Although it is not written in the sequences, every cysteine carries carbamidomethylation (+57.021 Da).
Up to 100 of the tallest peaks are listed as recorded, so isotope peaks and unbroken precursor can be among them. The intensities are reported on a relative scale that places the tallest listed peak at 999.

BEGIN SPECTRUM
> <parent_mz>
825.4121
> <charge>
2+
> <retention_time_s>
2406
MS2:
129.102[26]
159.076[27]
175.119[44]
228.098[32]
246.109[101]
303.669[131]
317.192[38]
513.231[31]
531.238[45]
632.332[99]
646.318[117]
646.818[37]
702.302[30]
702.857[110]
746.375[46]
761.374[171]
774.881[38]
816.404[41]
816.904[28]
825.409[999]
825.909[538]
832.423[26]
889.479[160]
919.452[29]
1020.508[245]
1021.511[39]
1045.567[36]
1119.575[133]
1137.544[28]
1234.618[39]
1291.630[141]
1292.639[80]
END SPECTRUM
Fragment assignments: y1 +R = 175.12 | y3 +AA = 317.19 | y6 +SVE = 632.33 | y7 +E = 761.37 | y8 +K = 889.48 | y9 +M = 1020.51 | y10 +V = 1119.58 | y11 +D = 1234.62 | y12 +G = 1291.63 | y12^2 = 646.32 | y13^2 +L = 702.86 | y14^2 +S = 746.38 | y15^2 +G = 774.88 | b2 +TG = 159.08 | b3 +S = 246.11 | b6 +LGD = 531.24 | b3-H2O = 228.10 | b6-H2O = 513.23 | precursor-H2O^2 = 816.40 | precursor^2 = 825.41 | y12^2 iso1 = 646.82 | precursor-H2O^2 iso1 = 816.90 | precursor^2 iso1 = 825.91 | y9 iso1 = 1021.51 | y12 iso1 = 1292.64
Candidates, best first:
* TGSLGDVMKESVEAAR (0.99)
Mods: none
Precursor mass error: +0.4 ppm
Intensity explained: 92%
Precursor neutral mass: 1648.810 Da

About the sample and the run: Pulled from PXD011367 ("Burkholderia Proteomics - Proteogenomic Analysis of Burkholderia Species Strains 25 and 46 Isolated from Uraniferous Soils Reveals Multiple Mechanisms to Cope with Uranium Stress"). The sample is from Burkholderia sp. H5.7(2011). Sample details: strain: SRS-46; genome: SAMN08567954; material: cells; treatment: untreated (no uranium); dose: 0 µM uranium; time: 1 day; medium: 4 M medium with 0.04% yeast extract. Protease: trypsin. Analysis was carried out on Q Exactive.